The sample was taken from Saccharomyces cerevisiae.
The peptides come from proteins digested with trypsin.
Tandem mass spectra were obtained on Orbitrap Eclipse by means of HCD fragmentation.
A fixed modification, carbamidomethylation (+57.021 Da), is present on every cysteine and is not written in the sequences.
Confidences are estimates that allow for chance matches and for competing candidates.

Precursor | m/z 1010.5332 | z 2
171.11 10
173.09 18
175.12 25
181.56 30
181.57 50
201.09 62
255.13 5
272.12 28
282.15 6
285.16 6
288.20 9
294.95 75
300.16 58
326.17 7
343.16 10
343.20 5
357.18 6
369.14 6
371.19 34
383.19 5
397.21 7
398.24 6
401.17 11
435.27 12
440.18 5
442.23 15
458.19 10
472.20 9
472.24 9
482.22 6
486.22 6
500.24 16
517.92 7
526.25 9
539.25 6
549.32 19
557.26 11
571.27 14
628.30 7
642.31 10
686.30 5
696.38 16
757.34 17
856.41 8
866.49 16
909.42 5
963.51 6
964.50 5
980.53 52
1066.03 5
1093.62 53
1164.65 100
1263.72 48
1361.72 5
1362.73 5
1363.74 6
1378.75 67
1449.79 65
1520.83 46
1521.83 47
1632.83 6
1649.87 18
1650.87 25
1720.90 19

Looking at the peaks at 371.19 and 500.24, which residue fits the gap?
Difference 129.05, in line with glutamate (E) (residue mass 129.04).

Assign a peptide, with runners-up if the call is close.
{"AEVAEAADVALNK[Acetyl]FNFLR": "very strong"}

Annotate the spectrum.
175.12 y1+
288.20 y2+
435.27 y3+
549.32 y4+
696.38 y5+
866.49 y6+
980.53 y7+
1093.62 y8+
1164.65 y9+
1263.72 y10+
1378.75 y11+
1449.79 y12+
1520.83 y13+
1649.87 y14+
1720.90 y15+
201.09 b2+
300.16 b3+
371.19 b4+
500.24 b5+
571.27 b6+
642.31 b7+
757.34 b8+
856.41 b9+
963.51 y7-NH3+
1361.72 y11-NH3+
1632.83 y14-NH3+
282.15 b3-H2O+
482.22 b5-H2O+
173.09 a2+
343.20 a4+
472.24 a5+
171.11 internal VA
272.12 internal AEA
285.16 internal NK[Acetyl]
343.16 internal AEAA
357.18 internal AADV
398.24 internal LNK[Acetyl]
1362.73 y11-NH3+ iso1
1521.83 y13+ iso1
1650.87 y14+ iso1